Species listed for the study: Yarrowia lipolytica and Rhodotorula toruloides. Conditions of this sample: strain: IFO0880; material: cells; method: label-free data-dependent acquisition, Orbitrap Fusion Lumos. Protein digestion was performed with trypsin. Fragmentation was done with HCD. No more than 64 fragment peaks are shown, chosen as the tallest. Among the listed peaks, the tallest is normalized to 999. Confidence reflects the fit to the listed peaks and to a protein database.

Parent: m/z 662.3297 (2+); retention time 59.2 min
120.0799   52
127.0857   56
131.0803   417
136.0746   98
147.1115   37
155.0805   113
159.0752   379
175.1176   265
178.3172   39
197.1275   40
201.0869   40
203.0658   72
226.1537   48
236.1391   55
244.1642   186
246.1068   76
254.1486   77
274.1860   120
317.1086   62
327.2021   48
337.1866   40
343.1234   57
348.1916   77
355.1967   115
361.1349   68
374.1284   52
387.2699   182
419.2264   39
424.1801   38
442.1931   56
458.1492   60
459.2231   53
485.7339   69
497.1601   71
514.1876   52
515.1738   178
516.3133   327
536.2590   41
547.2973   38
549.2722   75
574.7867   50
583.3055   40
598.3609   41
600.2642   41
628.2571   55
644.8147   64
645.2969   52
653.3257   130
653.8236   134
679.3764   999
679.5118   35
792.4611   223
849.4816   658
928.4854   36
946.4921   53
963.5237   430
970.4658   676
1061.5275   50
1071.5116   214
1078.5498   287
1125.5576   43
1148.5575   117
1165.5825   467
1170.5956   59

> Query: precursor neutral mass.
By the relation M = (m/z − 1.00728) × 2, M is 1322.645 Da.

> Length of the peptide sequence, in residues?
It contains 12 residues.

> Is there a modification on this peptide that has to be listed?
None to report.

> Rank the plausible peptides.
SASDNGLYELVR - 0.99

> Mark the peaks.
{"175.1176": "y1", "274.1860": "y2", "387.2699": "y3", "516.3133": "y4", "679.3764": "y5", "792.4611": "y6", "849.4816": "y7", "963.5237": "y8", "1078.5498": "y9", "1165.5825": "y10", "159.0752": "b2", "246.1068": "b3", "361.1349": "b4", "946.4921": "y8-NH3", "1061.5275": "y9-NH3", "1148.5575": "y10-NH3", "574.7867": "y10-NH3^2+", "343.1234": "b4-H2O", "458.1492": "b5-NH3", "514.1876": "b6-H2O", "515.1738": "b6-NH3", "628.2571": "b7-NH3", "131.0803": "a2", "653.3257": "prec-H2O^2+", "203.0658": "internal-SD", "317.1086": "internal-SDN", "374.1284": "internal-SDNG", "136.0746": "immonium Y", "653.8236": "prec-H2O^2+ M+1"}

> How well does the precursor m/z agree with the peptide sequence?
Expected m/z 662.3306; deviation -1.4 ppm.

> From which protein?
Coatomer subunit alpha (RHTO0S_13e04566g, A0A061BGH0, Rhodotorula toruloides), residues 389 to 400 (shared; other genes: 2).